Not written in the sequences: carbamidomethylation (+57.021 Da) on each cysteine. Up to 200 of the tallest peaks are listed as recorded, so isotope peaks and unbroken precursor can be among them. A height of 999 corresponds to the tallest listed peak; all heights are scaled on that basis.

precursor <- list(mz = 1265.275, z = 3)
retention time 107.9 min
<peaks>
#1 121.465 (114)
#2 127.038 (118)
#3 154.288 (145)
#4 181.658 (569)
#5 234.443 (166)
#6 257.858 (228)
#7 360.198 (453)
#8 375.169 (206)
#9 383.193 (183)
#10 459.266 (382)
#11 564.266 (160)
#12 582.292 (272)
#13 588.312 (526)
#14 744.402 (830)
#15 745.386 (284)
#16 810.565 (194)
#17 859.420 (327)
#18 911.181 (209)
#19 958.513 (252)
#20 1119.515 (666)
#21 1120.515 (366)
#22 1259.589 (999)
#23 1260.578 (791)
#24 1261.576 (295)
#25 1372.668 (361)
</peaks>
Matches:
- AM[Oxidation]GVYPGLDGAAPVIGGECVGYVTAIGDEVDGVEVGQR (prob. 0.90)
Mods: oxidation on M2
Intensity explained: 58%
Bond coverage: 9 of 37
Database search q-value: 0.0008
Protein: Phenolphthiocerol/phthiocerol polyketide synthase subunit C (ppsC, P96202)
Position in protein: 1504-1541
Species: Mycobacterium tuberculosis
Residues whose order the peaks leave open: A1-V4, Y5-A12, P13-A25, G27-V30, G32-V33, G36-R38
Annotation: [(360.198, "y3+"), (459.266, "y4+"), (588.312, "y5+"), (744.402, "y7+"), (859.420, "y8+"), (1259.589, "y12+"), (1372.668, "y13+"), (375.169, "b4+"), (1119.515, "b12+"), (383.193, "int. PGLD"), (1120.515, "b12+ iso1")]

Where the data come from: The sample is from Mycobacterium tuberculosis H37Rv. The protein sample was treated with trypsin for digestion. Recorded on Orbitrap Eclipse.